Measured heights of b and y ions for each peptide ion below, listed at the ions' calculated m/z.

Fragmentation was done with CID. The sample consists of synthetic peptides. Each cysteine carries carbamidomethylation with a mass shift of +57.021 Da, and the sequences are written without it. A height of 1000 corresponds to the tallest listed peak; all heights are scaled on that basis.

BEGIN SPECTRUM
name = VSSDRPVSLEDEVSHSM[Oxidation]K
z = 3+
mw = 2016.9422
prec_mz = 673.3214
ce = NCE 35
m/z | abundance | Annotation
259.6232 | 25 | y4++
273.1375 | 113 | b5++
274.1397 | 66 | b3+
294.1482 | 34 | y2+
303.1392 | 70 | y5++
352.6734 | 161 | y6++
371.1981 | 279 | b7++
381.1802 | 243 | y3+
389.1667 | 138 | b4+
417.1947 | 237 | y7++
471.2562 | 208 | b9++
474.7082 | 162 | y8++
518.2391 | 231 | y4+
535.7775 | 209 | b10++
539.2295 | 220 | y9++
545.2678 | 234 | b5+
593.2910 | 171 | b11++
605.2712 | 641 | y5+
642.3206 | 490 | b6+
657.8123 | 442 | b12++
688.8218 | 106 | y12++
704.3396 | 393 | y6+
737.3481 | 143 | y13++
741.3890 | 219 | b7+
750.8625 | 181 | b14++
815.3987 | 521 | y14++
819.3919 | 285 | b15++
828.4210 | 314 | b8+
833.3822 | 84 | y7+
862.9080 | 141 | b16++
916.4282 | 798 | y16++
936.4257 | 432 | b17++
941.5051 | 1000 | b9+
948.4091 | 325 | y8+
959.9442 | 258 | y17++
1070.5476 | 256 | b10+
1077.4517 | 137 | y9+
1185.5746 | 139 | b11+
1190.5358 | 8 | y10+
1277.5677 | 14 | y11+
1314.6172 | 102 | b12+
1500.7177 | 7 | b14+
END SPECTRUM

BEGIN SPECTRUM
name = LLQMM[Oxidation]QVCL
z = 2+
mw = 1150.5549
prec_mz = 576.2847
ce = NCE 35
m/z | abundance | Annotation
227.1754 | 22 | b2+
292.1326 | 589 | y2+
355.2340 | 69 | b3+
391.2010 | 538 | y3+
486.2745 | 95 | b4+
519.2595 | 411 | y4+
633.3099 | 279 | b5+
666.2949 | 140 | y5+
761.3685 | 631 | b6+
797.3354 | 112 | y6+
860.4368 | 1000 | b7+
925.3940 | 16 | y7+
1020.4675 | 213 | b8+
1038.4780 | 2 | y8+
END SPECTRUM

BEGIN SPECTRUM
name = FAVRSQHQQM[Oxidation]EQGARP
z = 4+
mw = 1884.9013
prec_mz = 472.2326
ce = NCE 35
m/z | abundance | Annotation
172.1080 | 2 | y3++
200.6188 | 18 | y4++
219.1128 | 58 | b2+
237.6448 | 2 | b4++
264.6481 | 25 | y5++
272.1717 | 24 | y2+
276.1488 | 5 | b7+++
281.1608 | 1 | b5++
318.1812 | 11 | b3+
329.1694 | 12 | y6++
343.2088 | 79 | y3+
345.1901 | 8 | b6++
361.5212 | 41 | b9+++
400.2303 | 887 | y4+
402.6871 | 35 | y7++
410.5330 | 276 | b10+++
413.7196 | 40 | b7++
453.5472 | 1000 | b11+++
466.7164 | 29 | y8++
474.2823 | 4 | b4+
477.7488 | 10 | b8++
496.2334 | 772 | b12+++
515.2405 | 108 | b13+++
523.5831 | 10 | y13+++
528.2889 | 173 | y5+
530.7457 | 23 | y9++
538.9196 | 14 | b14+++
541.7781 | 193 | b9++
556.6059 | 203 | y14+++
561.3143 | 135 | b5+
580.2849 | 79 | y15+++
590.9532 | 45 | b15+++
615.2958 | 301 | b10++
657.3315 | 50 | y6+
663.3044 | 8 | y11++
679.8171 | 411 | b11++
689.3729 | 53 | b6+
706.8204 | 7 | y12++
743.8464 | 40 | b12++
772.3572 | 25 | b13++
784.8710 | 4 | y13++
804.3669 | 2 | y7+
826.4318 | 4 | b7+
954.4904 | 1 | b8+
END SPECTRUM

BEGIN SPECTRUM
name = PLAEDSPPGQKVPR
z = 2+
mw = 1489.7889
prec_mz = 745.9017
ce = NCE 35
m/z | abundance | Annotation
211.1441 | 15 | b2+
272.1717 | 193 | y2+
282.1812 | 75 | b3+
371.2401 | 92 | y3+
391.2376 | 14 | y7++
411.2238 | 148 | b4+
439.7640 | 69 | y8++
483.2800 | 99 | y9++
499.3351 | 64 | y4+
526.2507 | 430 | b5+
540.7935 | 42 | y10++
605.3148 | 44 | y11++
610.3195 | 9 | b12++
613.2828 | 110 | b6+
627.3937 | 23 | y5+
640.8333 | 429 | y12++
658.8459 | 7 | b13++
684.4152 | 59 | y6+
697.3754 | 116 | y13++
710.3356 | 33 | b7+
781.4679 | 229 | y7+
807.3883 | 7 | b8+
864.4098 | 12 | b9+
878.5207 | 1000 | y8+
965.5527 | 868 | y9+
992.4683 | 45 | b10+
1080.5796 | 272 | y10+
1120.5634 | 71 | b11+
1209.6222 | 100 | y11+
1219.6317 | 233 | b12+
1280.6593 | 90 | y12+
1316.6844 | 10 | b13+
1393.7434 | 5 | y13+
END SPECTRUM

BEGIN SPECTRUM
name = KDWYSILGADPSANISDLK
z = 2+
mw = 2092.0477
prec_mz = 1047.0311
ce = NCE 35
m/z | abundance | Annotation
375.2238 | 7 | y3+
430.2085 | 10 | b3+
462.2558 | 37 | y4+
472.7560 | 2 | y9++
530.2695 | 6 | y10++
575.2824 | 34 | b10++
575.3399 | 34 | y5+
593.2719 | 28 | b4+
594.2988 | 16 | y12++
667.3248 | 13 | b12++
680.3038 | 34 | b5+
689.3828 | 38 | y6+
707.3828 | 11 | y14++
760.4199 | 34 | y7+
793.3879 | 116 | b6+
816.4069 | 24 | b15++
832.4305 | 13 | y16++
847.4520 | 24 | y8+
906.4720 | 252 | b7+
917.4363 | 30 | b17++
925.4702 | 28 | y17++
944.5048 | 1000 | y9+
963.4935 | 65 | b8+
1034.5305 | 138 | b9+
1059.5317 | 120 | y10+
1130.5688 | 87 | y11+
1149.5575 | 663 | b10+
1187.5902 | 438 | y12+
1246.6102 | 7 | b11+
1300.6743 | 258 | y13+
1333.6423 | 15 | b12+
1404.6794 | 23 | b13+
1413.7584 | 49 | y14+
1500.7904 | 86 | y15+
1518.7223 | 14 | b14+
1631.8064 | 35 | b15+
1663.8538 | 23 | y16+
1718.8384 | 9 | b16+
1833.8654 | 71 | b17+
1849.9331 | 16 | y17+
1946.9495 | 10 | b18+
1964.9600 | 7 | y18+
END SPECTRUM

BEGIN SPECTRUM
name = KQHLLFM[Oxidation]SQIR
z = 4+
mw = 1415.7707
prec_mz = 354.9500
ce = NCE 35
m/z | abundance | Annotation
129.0840 | 120 | b2++
132.0781 | 1 | b3+++
144.6051 | 6 | y2++
175.1190 | 84 | y1+
197.6135 | 21 | b3++
207.4675 | 4 | b5+++
208.6344 | 6 | y3++
252.1505 | 17 | y4++
254.1555 | 20 | b4++
256.4903 | 4 | b6+++
257.1608 | 6 | b2+
288.2030 | 509 | y2+
305.5021 | 140 | b7+++
310.6976 | 31 | b5++
325.6682 | 110 | y5++
334.5128 | 1000 | b8+++
377.1989 | 230 | b9+++
384.2318 | 174 | b6++
387.5464 | 7 | y9+++
394.2197 | 70 | b3+
399.2024 | 82 | y6++
416.2616 | 84 | y3+
430.2325 | 15 | y10+++
455.7444 | 13 | y7++
457.7495 | 232 | b7++
501.2655 | 140 | b8++
503.2936 | 69 | y4+
507.3038 | 3 | b4+
512.2864 | 5 | y8++
565.2948 | 43 | b9++
580.8159 | 1 | y9++
620.3879 | 3 | b5+
650.3290 | 15 | y5+
767.4563 | 1 | b6+
797.3975 | 1 | y6+
914.4917 | 1 | b7+
END SPECTRUM

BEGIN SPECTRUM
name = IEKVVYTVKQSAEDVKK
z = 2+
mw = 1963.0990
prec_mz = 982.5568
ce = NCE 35
m/z | abundance | Annotation
371.2289 | 96 | b3+
374.2762 | 137 | y3+
470.2973 | 349 | b4+
489.3031 | 124 | y4+
569.3657 | 376 | b5+
616.8459 | 26 | y11++
618.3457 | 65 | y5+
689.3828 | 30 | y6+
698.3776 | 14 | y12++
732.4291 | 294 | b6+
747.9117 | 106 | y13++
776.4149 | 324 | y7+
795.9223 | 228 | b14++
797.4460 | 97 | y14++
833.4767 | 189 | b7+
845.4565 | 503 | b15++
861.4935 | 666 | y15++
904.4734 | 271 | y8+
909.5040 | 1000 | b16++
926.0148 | 160 | y16++
932.5452 | 593 | b8+
1032.5684 | 660 | y9+
1060.6401 | 162 | b9+
1131.6368 | 363 | y10+
1188.6987 | 184 | b10+
1232.6844 | 617 | y11+
1275.7307 | 94 | b11+
1346.7678 | 90 | b12+
1395.7478 | 869 | y12+
1475.8104 | 238 | b13+
1494.8163 | 674 | y13+
1590.8374 | 482 | b14+
1593.8846 | 156 | y14+
1689.9058 | 327 | b15+
1818.0007 | 24 | b16+
END SPECTRUM

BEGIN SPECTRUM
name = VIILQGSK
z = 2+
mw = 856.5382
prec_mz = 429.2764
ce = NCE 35
m/z | abundance | Annotation
147.1128 | 7 | y1+
210.1161 | 1 | y4++
213.1598 | 313 | b2+
234.1448 | 4 | y2+
266.6581 | 1 | y5++
291.1663 | 37 | y3+
323.2001 | 35 | y6++
326.2438 | 68 | b3+
379.7422 | 12 | y7++
419.2249 | 51 | y4+
439.3279 | 16 | b4+
532.3090 | 157 | y5+
567.3865 | 20 | b5+
624.4079 | 4 | b6+
645.3930 | 1000 | y6+
711.4399 | 9 | b7+
758.4771 | 26 | y7+
END SPECTRUM